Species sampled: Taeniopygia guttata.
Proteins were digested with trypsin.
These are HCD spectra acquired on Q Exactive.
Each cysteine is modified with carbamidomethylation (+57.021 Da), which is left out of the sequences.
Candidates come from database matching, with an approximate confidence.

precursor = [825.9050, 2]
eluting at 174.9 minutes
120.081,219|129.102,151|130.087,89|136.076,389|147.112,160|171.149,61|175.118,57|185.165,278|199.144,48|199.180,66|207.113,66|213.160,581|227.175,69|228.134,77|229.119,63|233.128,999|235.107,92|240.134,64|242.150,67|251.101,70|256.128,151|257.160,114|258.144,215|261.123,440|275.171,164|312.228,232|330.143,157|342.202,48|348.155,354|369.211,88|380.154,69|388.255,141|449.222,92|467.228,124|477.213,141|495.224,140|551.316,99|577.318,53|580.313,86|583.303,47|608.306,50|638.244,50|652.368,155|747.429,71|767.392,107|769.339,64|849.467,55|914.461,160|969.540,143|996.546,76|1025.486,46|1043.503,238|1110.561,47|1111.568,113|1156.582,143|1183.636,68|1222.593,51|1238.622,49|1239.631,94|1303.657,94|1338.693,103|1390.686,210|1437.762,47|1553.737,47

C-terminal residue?
Lysine, symbol K.

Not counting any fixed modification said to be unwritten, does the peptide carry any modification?
Modifications to report: none.

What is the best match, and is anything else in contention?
{"PYSFIEFDTYIQK": "99%"}

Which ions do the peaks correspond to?
120.08 -> immonium F; 129.10 -> y_1-H2O; 130.09 -> y_1-NH3; 136.08 -> immonium Y; 147.11 -> y_1; 207.11 -> internal SF-CO; 233.13 -> a_2; 235.11 -> internal SF; 242.15 -> internal IQ; 251.10 -> internal YS; 257.16 -> y_2-H2O; 258.14 -> y_2-NH3; 261.12 -> b_2; 275.17 -> y_2; 330.14 -> b_3-H2O; 348.16 -> b_3; 388.26 -> y_3; 449.22 -> y_7-NH3^2; 467.23 -> a_4; 477.21 -> b_4-H2O; 495.22 -> b_4; 551.32 -> y_4; 580.31 -> a_5; 608.31 -> b_5; 652.37 -> y_5; 767.39 -> y_6; 914.46 -> y_7; 1025.49 -> y_8-H2O; 1043.50 -> y_8; 1156.58 -> y_9; 1303.66 -> y_10; 1390.69 -> y_11; 1553.74 -> y_12

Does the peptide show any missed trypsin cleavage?
No site was missed.